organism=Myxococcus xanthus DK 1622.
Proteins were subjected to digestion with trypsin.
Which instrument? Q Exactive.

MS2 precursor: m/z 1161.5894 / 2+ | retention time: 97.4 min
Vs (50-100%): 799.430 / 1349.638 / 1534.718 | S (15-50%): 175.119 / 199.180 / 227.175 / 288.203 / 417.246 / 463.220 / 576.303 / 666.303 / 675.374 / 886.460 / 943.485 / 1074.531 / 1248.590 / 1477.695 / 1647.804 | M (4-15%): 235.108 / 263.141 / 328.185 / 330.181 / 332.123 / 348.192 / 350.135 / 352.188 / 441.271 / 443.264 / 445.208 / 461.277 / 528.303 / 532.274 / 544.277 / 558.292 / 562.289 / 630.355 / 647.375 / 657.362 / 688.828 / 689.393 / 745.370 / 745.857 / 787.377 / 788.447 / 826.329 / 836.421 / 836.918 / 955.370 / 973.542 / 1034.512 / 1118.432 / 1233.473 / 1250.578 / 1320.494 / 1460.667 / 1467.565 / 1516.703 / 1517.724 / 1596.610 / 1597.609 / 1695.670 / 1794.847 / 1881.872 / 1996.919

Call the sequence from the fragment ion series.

The 2+ precursor ion, m/z 1161.5894, has neutral mass 2321.164 Da.

The y-ion series, read from the C-terminus, with a start of 19.018 (water plus a proton):
y1 175.119: +156.101 = R
y2 288.203: +113.084 = L/I
y3 417.246: +129.043 = E
y4 532.274: +115.028 = D
y(n) 799.430: +267.156 = a gap, not read here
y(n) 886.460: +87.030 = S
y(n) 943.485: +57.025 = G
y(n) 1074.531: +131.046 = M
y(n) 1248.590: +174.059 = tentatively S + S
y(n) 1349.638: +101.048 = T
y(n) 1477.695: +128.057 = Q
y(n) 1534.718: +57.023 = G
y(n) 1647.804: +113.086 = L/I
y(n) 1996.919: +349.115 = a gap, not read here
Mass difference, last y ion to MH+: 325.25 = a gap, not read here

b ladder (N-terminus first), start = proton (1.007):
b2 227.175: +226.168 = tentatively L/I + L/I
b4 441.271: +214.096 = a gap (could be D + V, in either order)
b5 528.303: +87.032 = S
b6 675.374: +147.071 = F
b(n) 973.542: +298.168 = a gap, not read here

From b 227.175, y 1996.919 and the neutral mass: 99.08 = V
From b 441.271, y 1996.919 and the neutral mass: 115.01 = D

Sequence with mass gaps: {226.168}VDSFLGQT{174.059}MGS{267.156}DELR. Read L as L or I.

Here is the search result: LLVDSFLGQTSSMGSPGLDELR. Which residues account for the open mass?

LL weighs 226.168, for the gap of 226.168.
SS weighs 174.064, for the gap of 174.059.
PGL weighs 267.158, for the gap of 267.156.
Peptide mass: 2321.157 Da (calculated).

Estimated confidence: secure
Ion assignments:
mz,ion
175.12,y1
199.18,a2
227.18,b2
235.11,internal SF
288.20,y2
328.19,internal LVD
330.18,internal SFL-H2O
332.12,internal DSF-H2O
348.19,internal SFL
350.14,internal DSF
417.25,y3
441.27,b4
463.22,internal DSFL
528.30,b5
532.27,y4
647.38,a6
657.36,b6-H2O
675.37,b6
799.43,y7
886.46,y8
943.49,y9
973.54,b9
1074.53,y10
1248.59,y12
1349.64,y13
1460.67,y14-NH3
1477.70,y14
1516.70,y15-H2O
1534.72,y15
1647.80,y16
1996.92,y19